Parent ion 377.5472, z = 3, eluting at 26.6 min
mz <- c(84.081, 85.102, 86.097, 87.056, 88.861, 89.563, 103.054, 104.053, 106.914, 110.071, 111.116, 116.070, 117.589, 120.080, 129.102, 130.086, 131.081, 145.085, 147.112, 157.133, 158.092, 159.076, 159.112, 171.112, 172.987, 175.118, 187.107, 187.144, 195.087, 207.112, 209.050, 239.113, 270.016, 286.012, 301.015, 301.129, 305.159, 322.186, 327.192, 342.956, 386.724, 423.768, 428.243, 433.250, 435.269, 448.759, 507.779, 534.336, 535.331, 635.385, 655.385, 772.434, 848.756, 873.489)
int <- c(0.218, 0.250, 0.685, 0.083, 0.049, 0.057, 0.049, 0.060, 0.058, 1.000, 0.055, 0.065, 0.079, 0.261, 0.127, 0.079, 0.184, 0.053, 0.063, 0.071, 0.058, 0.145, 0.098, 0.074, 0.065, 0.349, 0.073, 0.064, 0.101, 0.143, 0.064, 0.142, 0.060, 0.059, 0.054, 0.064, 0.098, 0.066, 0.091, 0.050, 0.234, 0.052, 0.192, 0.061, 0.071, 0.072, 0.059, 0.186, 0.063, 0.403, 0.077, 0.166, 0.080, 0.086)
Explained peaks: {"110.071": "H immonium", "86.097": "L/I immonium", "635.385": "y5", "175.118": "y1", "120.080": "F immonium", "386.724": "y6++", "428.243": "y7-H2O++", "534.336": "y4", "131.081": "internal SA-CO", "159.076": "internal SA", "239.113": "internal TH", "159.112": "a2", "305.159": "y2-NH3", "873.489": "y7", "187.107": "b2", "435.269": "y3", "322.186": "y2", "158.092": "y1-NH3"}
Possible sequences:
1) VSATHTVIFR (firm)
Modifications: none | Molecular formula: C51H83N15O14 | Explained intensity: 60% | Bonds covered: 8 of 9 | From protein: Spermidine/putrescine import ATP-binding protein PotA (potA, A0A0K2G9S3) | Protein positions: 360-369 | Organism: Nitrospira moscoviensis | Measured neutral mass: 1129.620 Da | Stretches of unproven order: V1-S2

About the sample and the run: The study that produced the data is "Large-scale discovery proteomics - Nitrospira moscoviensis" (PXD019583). The sample was taken from Nitrospira moscoviensis. Conditions of this sample: run type: fraction series; strain: M-1; genome: NZ_CP011801.1; material: cells; medium: NOB mineral salts medium with nitrite; setting: membrane bioreactor, steady state; extract: soluble protein fraction, high pH reversed-phase fractionated; fraction: high pH fraction 6. Cleaved with trypsin. What were the spectra measured on? Q Exactive.